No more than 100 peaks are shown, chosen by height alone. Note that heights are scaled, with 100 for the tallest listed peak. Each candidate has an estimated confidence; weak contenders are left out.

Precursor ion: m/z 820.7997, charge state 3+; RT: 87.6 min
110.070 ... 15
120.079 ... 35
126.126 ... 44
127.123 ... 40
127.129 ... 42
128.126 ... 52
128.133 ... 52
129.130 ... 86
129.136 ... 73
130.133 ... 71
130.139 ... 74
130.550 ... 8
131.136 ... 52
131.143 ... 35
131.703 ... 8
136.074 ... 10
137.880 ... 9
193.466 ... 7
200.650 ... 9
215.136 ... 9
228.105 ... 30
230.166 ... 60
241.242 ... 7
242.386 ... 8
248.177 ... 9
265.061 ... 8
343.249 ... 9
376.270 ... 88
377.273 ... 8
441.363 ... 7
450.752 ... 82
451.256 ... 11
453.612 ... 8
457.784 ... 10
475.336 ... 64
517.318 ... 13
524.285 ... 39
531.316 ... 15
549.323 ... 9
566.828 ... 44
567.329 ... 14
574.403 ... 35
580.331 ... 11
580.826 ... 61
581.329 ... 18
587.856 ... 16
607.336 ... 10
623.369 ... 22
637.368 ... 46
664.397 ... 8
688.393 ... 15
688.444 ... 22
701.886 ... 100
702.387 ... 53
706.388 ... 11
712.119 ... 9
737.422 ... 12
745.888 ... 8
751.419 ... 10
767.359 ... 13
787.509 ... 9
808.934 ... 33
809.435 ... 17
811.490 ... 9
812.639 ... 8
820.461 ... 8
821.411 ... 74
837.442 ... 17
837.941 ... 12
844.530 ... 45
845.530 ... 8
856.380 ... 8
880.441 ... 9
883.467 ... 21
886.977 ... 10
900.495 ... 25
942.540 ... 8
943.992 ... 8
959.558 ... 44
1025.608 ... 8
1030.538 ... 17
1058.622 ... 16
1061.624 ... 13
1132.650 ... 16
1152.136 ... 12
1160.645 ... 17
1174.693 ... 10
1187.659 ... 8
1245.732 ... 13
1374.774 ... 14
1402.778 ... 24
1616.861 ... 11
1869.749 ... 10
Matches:
#1 (tmt)-AGLRTGDFLIEVN(deam)GVNVVK(tmt) 99%
Formula: C105[13C]8H188N26[15N]2O32
Share of listed intensity explained: 75%
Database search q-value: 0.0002
Protein's organism: Mus musculus
Observed mass: 2459.377 Da
Peak identities: 120.079 Imm-F; 126.126 reporter; 127.123 reporter; 127.129 reporter; 128.126 reporter; 128.133 reporter; 129.130 reporter; 129.136 reporter; 130.133 reporter; 130.139 reporter; 131.136 reporter; 131.143 reporter; 230.166 cleaved tag; 376.270 y1; 377.273 y1 iso1; 450.752 b7++; 451.256 b7++ iso1; 475.336 y2; 524.285 b8++; 574.403 y3; 580.826 b9++; 581.329 b9++ iso1; 637.368 b10++; 688.444 y4; 701.886 b11++; 702.387 b11++ iso1; 751.419 b12++; 787.509 y5; 808.934 b13++; 809.435 b13++ iso1; 837.442 b14++; 837.941 b14++ iso1; 844.530 y6; 845.530 y6 iso1; 883.467 b7-NH3; 886.977 b15++; 900.495 b7; 942.540 y7-NH3; 943.992 b16++; 959.558 y7; 1030.538 b8-NH3; 1058.622 y8; 1132.650 a9; 1160.645 b9; 1187.659 y9; 1374.774 a11; 1402.778 b11; 1616.861 b13

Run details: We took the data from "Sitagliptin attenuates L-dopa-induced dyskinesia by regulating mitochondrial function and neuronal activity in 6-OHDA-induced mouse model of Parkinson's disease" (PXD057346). The sample comes from Mus musculus. Striatal proteins digested on S-Trap with trypsin/LysC, TMT 11-plex labelled, pooled, high-pH reversed-phase fractionated into 24 fractions; nanoLC on C18 with Orbitrap Exploris 240 plus FAIMS Pro (CV -45/-60), HCD MS/MS. Recorded for this sample: run type: fraction series; material: striatum; mixed conditions: vehicle + L-dopa and sitagliptin + L-dopa; fraction: fraction 07. Proteolysis was carried out with trypsin. Acquisition: HCD on Orbitrap Exploris 240.